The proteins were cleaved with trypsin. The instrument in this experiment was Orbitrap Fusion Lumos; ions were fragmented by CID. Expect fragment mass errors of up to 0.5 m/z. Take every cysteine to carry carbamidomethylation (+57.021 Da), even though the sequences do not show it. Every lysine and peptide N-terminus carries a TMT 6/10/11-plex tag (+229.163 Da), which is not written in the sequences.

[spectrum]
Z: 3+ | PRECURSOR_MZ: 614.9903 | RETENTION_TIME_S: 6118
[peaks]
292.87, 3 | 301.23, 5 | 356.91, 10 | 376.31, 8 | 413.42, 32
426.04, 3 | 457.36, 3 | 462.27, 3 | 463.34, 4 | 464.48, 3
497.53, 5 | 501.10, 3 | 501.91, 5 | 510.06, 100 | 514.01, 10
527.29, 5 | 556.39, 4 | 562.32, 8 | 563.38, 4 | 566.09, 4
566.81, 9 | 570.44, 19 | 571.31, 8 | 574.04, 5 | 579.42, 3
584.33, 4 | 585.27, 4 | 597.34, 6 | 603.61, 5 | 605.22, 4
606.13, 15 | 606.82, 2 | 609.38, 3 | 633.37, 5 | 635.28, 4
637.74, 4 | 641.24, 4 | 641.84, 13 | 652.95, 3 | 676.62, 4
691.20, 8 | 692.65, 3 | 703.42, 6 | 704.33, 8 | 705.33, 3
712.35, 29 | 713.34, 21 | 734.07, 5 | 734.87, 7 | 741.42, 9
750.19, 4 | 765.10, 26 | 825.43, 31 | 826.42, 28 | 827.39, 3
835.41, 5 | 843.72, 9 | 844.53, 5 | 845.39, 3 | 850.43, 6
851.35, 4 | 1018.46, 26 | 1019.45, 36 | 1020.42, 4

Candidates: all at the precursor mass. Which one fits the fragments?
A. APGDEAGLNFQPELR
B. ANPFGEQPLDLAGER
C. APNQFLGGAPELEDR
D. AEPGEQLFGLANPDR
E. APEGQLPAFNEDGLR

Choice E (APEGQLPAFNEDGLR). Tally of matched b and y ions: 5 for A, 2 for B, 1 for C, 7 for D and 11 for E.

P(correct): 99%
Assignments: 703.42 (y6+), 850.43 (y7+), 1018.46 (y9+), 510.06 (y9++), 301.23 (b1+), 527.29 (b3+), 584.33 (b4+), 712.35 (b5+), 356.91 (b5++), 825.43 (b6+), 413.42 (b6++), 851.35 (y7+ isotope)